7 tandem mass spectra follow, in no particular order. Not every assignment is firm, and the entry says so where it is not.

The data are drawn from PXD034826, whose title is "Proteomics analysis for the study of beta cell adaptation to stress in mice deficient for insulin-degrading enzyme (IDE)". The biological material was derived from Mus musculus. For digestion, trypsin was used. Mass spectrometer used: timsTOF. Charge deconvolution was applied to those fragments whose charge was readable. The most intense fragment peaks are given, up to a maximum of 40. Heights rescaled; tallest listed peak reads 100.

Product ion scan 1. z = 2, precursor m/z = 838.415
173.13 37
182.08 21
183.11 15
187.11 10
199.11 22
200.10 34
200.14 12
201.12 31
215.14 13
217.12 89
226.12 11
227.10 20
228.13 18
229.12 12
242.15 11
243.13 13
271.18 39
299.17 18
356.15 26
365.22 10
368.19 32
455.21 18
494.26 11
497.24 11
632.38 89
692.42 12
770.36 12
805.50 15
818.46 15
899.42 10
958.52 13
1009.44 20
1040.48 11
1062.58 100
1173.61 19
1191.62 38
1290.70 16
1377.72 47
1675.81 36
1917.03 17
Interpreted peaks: no ion series assigned
Rank 1: unknown

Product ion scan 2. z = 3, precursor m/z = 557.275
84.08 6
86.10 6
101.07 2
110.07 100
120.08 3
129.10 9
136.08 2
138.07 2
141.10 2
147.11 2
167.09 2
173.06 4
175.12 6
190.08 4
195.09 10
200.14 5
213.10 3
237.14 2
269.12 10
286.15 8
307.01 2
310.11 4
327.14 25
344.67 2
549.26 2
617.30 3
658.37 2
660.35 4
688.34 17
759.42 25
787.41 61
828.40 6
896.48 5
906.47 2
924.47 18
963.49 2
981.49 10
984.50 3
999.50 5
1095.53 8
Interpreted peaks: {"y1": 175.12, "y6": 660.35, "y7": 759.42, "y2-NH3": 286.15, "imm L/I": 86.10, "imm Q": 101.07, "imm F": 120.08}
Rank 1: [Acetyl]-M[Oxidation]AM[Oxidation]FRSLVASAQQR, probability 55%

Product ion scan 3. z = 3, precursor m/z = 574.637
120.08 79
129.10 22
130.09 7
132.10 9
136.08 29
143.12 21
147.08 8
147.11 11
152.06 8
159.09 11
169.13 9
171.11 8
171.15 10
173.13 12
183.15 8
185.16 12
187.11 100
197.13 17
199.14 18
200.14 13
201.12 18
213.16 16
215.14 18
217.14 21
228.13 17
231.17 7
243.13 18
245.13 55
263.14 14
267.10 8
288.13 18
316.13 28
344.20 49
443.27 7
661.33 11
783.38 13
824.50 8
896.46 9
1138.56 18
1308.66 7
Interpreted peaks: no ion series assigned
Rank 1: no reliable match

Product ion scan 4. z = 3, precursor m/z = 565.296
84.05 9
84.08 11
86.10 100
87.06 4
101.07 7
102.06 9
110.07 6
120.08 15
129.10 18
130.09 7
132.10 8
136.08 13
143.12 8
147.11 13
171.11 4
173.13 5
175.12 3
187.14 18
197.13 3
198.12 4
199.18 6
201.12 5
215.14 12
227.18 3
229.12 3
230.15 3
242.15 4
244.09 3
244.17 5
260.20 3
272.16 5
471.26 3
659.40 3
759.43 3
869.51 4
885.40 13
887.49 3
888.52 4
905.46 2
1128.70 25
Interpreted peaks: no ion series assigned
Rank 1: unidentified

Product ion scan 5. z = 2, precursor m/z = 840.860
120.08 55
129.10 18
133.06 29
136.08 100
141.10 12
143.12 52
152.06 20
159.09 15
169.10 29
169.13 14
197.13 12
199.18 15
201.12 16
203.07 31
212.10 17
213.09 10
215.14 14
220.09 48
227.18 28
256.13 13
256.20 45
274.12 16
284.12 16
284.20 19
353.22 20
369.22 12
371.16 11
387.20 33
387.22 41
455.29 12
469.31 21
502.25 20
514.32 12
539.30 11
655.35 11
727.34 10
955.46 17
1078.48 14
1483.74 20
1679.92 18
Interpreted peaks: no ion series assigned
Rank 1: none found

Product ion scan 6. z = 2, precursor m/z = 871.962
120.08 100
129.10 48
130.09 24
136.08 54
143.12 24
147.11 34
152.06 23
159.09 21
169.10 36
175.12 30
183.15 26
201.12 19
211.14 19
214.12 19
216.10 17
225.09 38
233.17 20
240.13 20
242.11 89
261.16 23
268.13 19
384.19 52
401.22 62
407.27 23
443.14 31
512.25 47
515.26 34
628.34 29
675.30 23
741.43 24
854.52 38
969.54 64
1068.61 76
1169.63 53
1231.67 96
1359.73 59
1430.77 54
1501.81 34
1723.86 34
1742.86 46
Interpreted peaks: no ion series assigned
Rank 1: no confident match

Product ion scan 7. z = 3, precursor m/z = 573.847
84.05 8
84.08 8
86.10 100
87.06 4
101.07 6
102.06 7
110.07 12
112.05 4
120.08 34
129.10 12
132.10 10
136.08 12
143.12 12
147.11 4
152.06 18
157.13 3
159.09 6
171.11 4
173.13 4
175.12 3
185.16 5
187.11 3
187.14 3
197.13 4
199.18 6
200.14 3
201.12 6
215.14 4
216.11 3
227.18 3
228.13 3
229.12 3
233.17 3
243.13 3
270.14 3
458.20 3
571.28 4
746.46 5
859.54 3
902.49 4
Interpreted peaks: no ion series assigned
Rank 1: unidentified